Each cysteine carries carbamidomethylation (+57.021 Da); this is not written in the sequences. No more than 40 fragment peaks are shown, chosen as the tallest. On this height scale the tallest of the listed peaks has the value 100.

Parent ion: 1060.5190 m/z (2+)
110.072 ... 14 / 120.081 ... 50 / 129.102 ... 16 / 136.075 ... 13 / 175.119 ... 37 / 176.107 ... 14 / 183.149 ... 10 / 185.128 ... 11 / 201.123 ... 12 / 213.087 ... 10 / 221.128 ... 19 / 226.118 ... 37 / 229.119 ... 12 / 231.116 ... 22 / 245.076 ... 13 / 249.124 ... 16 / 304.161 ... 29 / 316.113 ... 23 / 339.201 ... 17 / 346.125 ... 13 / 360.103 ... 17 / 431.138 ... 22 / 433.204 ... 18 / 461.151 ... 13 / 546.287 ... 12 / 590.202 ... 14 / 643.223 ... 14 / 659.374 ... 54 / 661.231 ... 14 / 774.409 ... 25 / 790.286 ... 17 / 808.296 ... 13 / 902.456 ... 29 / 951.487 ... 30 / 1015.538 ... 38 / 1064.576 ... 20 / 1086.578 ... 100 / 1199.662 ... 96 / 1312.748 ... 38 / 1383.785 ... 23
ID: FTEDDEAIIALQDLLEER (0.99)
Modifications: none | Theoretical neutral mass: 2119.0321 Da | Error: -4.1 ppm | Backbone bonds with an ion: 12 of 17 | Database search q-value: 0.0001 | Protein: Ran GTPase activating protein 1 (NCU03207, Q7SGW2) | Organism: Neurospora crassa
Peak assignments:
110.072 ... 14 unknown / 120.081 ... 50 immonium F / 129.102 ... 16 unknown / 136.075 ... 13 unknown / 175.119 ... 37 y1 / 176.107 ... 14 unknown / 183.149 ... 10 unknown / 185.128 ... 11 int. AI / 201.123 ... 12 int. DL-28 / 213.087 ... 10 unknown / 221.128 ... 19 a2 / 226.118 ... 37 unknown / 229.119 ... 12 int. DL / 231.116 ... 22 b2-18 / 245.076 ... 13 int. ED / 249.124 ... 16 b2 / 304.161 ... 29 y2 / 316.113 ... 23 int. DEA / 339.201 ... 17 unknown / 346.125 ... 13 int. TED / 360.103 ... 17 int. EDD / 431.138 ... 22 int. DDEA / 433.204 ... 18 y3 / 461.151 ... 13 int. TEDD / 546.287 ... 12 y4 / 590.202 ... 14 unknown / 643.223 ... 14 unknown / 659.374 ... 54 y5 / 661.231 ... 14 unknown / 774.409 ... 25 unknown / 790.286 ... 17 b7-18 / 808.296 ... 13 b7 / 902.456 ... 29 y7 / 951.487 ... 30 unknown / 1015.538 ... 38 y8 / 1064.576 ... 20 unknown / 1086.578 ... 100 y9 / 1199.662 ... 96 y10 / 1312.748 ... 38 y11 / 1383.785 ... 23 y12

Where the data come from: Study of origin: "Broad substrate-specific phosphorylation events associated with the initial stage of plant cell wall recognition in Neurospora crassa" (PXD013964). The sample originates from Neurospora crassa. Conditions of this sample: strain: FGSC 2489; genotype: wild type; medium: Vogel's salts, pre-grown on 2% sucrose; treatment: glucomannodextrins; dose: 2 mM; time: 2 minute. Protease for the digest: trypsin. The mass spectrometer used for acquisition was Q Exactive.